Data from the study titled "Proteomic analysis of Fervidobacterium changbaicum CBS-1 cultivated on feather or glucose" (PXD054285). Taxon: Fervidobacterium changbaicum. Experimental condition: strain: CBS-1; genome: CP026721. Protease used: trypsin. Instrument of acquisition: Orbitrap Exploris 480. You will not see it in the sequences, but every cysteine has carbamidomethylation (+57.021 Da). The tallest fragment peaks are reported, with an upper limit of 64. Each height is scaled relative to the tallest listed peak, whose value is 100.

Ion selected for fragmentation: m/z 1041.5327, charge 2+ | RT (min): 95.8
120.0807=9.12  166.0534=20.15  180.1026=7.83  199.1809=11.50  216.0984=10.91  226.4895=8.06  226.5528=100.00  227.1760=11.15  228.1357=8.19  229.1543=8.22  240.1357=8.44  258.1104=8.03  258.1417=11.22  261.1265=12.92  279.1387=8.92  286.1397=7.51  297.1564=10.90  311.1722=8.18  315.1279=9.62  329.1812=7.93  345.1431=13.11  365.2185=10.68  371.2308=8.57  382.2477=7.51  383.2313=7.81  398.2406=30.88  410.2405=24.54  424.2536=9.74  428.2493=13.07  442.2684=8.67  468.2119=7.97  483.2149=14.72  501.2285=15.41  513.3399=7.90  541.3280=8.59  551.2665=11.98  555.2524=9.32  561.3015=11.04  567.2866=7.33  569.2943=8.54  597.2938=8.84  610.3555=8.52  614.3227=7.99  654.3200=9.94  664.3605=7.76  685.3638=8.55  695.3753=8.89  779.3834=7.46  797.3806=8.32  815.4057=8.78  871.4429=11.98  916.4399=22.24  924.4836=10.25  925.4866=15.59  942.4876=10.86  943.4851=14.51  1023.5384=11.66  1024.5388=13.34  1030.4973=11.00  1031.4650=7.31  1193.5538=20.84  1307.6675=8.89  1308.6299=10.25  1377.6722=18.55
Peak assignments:
- y(4), 398.2406
- y(5) +Y, 561.3015
- y(8) +PEE, 916.4399
- y(9) +N, 1030.4973
- y(10) +Y, 1193.5538
- y(12) +AL, 1377.6722
- b(2) +II, 227.1760
- a(2), 199.1809
- Imm-F, 120.0807
First choice: IIIM[Oxidation]AFALYNPEEYPGPK
ID confidence: strong, 90%
Next best: none close
Intensity explained: 18% | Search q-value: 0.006 | Observed mass: 2081.051 Da | Order taken from the database: I3-F6, A7-L8, P11-E13, P15-K18